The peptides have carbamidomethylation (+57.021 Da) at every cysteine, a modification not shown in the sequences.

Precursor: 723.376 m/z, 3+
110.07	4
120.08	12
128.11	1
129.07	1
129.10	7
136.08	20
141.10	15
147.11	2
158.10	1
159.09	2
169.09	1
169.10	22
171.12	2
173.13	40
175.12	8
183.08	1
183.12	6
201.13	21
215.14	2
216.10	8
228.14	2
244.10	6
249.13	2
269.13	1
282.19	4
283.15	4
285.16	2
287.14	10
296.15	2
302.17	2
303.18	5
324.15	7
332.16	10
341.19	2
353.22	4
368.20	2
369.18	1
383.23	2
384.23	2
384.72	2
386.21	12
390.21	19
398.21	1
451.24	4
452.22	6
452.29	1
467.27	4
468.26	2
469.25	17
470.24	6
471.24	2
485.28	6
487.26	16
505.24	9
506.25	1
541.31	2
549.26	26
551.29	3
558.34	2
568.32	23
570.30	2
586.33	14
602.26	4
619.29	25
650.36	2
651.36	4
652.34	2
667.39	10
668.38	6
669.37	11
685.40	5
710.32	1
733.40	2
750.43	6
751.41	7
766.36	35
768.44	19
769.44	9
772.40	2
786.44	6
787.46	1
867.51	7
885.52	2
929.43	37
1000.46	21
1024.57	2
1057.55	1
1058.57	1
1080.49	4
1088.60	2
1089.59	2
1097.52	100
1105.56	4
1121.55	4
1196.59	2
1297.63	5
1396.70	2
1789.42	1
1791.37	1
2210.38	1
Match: GKTVTN(deam)AVVTVPAYFNDSQR
Assignment confidence: firm, 98%
Close rivals: none found
Modified residues: deamidation on N6
Formula: C95H150N26O32
Intensity explained: 57%
Bond coverage: 12 of 19
Source protein: Heat shock cognate 71 kDa protein (HSPA8, P11142)
Residues: 136-155
Peak labels: {"immonium F": 120.08, "immonium Y": 136.08, "y1-NH3": 158.10, "b2-NH3": 169.10, "internal-AV": 171.12, "internal-TV-CO": 173.13, "y1": 175.12, "internal-TV-H2O": 183.12, "internal-TV": 201.13, "internal-SQ": 216.10, "internal-TVT": 302.17, "y2": 303.18, "internal-PAY": 332.16, "y3": 390.21, "y4": 505.24, "y9^2+": 549.26, "y5-NH3": 602.26, "y5": 619.29, "y6": 766.36, "y7": 929.43, "y8": 1000.46, "y9-NH3": 1080.49, "y9": 1097.52, "y10": 1196.59, "y11": 1297.63, "y12": 1396.70}

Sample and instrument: The sample was taken from Homo sapiens. Which fragmentation method? HCD.